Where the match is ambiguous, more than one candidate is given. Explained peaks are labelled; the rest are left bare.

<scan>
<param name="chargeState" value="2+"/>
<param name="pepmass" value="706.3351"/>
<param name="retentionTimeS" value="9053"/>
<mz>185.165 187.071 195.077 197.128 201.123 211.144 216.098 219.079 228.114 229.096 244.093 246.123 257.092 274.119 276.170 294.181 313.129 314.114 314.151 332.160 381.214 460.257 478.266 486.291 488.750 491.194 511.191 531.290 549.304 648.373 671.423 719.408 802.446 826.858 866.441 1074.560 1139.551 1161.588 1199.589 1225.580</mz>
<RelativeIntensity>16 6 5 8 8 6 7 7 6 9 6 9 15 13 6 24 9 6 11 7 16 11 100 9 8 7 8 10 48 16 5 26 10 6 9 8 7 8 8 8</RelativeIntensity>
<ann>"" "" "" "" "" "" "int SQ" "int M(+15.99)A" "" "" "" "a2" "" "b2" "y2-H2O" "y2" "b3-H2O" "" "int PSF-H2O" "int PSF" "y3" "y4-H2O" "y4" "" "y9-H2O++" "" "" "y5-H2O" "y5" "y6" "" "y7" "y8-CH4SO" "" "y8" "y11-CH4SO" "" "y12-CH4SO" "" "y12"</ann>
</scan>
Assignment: WSGSQM(+15.99)AVAPSFK
Match probability: 0.99
Calculated monoisotopic mass: 1410.6602 Da
Precursor mass error: -3.2 ppm
Intensity explained: 73%
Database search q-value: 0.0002
Peptide ends: one end was not made by the enzyme
Order not shown by the fragments: G3-Q5, F12-K13

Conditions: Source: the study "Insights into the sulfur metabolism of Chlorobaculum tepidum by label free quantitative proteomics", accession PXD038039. Organism: Chlorobaculum tepidum TLS. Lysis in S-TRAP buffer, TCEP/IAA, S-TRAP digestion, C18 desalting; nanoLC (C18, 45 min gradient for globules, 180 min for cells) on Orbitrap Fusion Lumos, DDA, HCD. Sample conditions: material: whole cell lysate; time: 40 hours post incubation. Proteolysis was carried out with trypsin. The method of fragmentation was HCD.